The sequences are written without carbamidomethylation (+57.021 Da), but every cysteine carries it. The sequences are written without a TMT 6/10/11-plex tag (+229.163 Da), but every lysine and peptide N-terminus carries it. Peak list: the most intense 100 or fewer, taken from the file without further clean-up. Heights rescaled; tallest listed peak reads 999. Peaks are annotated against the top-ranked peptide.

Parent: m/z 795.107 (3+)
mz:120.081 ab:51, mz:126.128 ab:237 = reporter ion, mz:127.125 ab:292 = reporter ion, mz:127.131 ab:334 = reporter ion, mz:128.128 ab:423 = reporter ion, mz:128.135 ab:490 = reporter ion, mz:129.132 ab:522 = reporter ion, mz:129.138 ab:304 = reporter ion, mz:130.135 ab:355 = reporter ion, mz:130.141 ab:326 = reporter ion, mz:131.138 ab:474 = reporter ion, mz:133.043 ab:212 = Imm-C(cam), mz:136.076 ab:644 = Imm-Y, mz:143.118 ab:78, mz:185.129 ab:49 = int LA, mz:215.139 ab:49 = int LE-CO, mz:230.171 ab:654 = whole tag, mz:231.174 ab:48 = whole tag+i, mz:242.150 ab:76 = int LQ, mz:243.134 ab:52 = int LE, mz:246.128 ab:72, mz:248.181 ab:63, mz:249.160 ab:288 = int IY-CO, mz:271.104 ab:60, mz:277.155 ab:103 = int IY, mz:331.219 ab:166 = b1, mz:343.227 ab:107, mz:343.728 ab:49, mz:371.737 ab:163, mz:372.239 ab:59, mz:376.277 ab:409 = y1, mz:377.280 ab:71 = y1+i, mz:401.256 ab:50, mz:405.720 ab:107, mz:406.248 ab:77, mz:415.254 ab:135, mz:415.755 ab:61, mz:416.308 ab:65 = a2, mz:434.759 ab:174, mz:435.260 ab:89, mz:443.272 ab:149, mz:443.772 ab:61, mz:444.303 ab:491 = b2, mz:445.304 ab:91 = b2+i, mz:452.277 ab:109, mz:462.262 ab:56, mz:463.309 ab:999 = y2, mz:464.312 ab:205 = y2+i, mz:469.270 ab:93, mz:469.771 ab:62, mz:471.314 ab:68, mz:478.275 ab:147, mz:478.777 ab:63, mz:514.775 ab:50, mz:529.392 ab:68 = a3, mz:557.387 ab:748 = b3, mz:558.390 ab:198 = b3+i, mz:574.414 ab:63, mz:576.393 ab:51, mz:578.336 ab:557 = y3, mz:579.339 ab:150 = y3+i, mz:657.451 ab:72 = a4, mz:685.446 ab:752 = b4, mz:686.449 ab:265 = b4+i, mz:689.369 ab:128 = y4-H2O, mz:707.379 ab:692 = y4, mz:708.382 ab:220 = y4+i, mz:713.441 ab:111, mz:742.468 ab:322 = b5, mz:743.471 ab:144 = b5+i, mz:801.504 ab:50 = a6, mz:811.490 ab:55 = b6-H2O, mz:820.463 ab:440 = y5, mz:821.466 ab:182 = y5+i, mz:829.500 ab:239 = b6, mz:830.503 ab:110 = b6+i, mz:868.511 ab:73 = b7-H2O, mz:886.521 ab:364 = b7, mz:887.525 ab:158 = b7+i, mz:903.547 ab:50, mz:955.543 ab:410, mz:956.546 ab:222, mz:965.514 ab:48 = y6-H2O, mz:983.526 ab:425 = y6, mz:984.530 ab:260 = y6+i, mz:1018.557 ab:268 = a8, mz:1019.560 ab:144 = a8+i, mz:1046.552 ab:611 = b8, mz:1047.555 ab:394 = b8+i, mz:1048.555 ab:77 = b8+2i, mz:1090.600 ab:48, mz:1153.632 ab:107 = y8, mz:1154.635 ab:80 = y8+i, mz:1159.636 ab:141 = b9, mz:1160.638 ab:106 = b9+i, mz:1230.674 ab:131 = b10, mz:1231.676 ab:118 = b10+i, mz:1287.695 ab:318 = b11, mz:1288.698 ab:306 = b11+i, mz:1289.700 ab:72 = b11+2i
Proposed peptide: TLLQGSGCLAGIYLEDSK - 0.99
PTMs: only the fixed ones
Elemental formula: C99[13C]8H177N23[15N]2O33S
Calculated monoisotopic mass: 2382.2870 Da
Cleavages seen: 17 of 17
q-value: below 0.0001
Source protein: Plectin (Plec, Q9QXS1)
Taxon: Mus musculus
Measured neutral mass: 2382.299 Da
Order not shown by the fragments: none

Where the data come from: Sample source (organism): Mus musculus. Peptides were produced with trypsin as the protease. Instrument used: Orbitrap Fusion Lumos.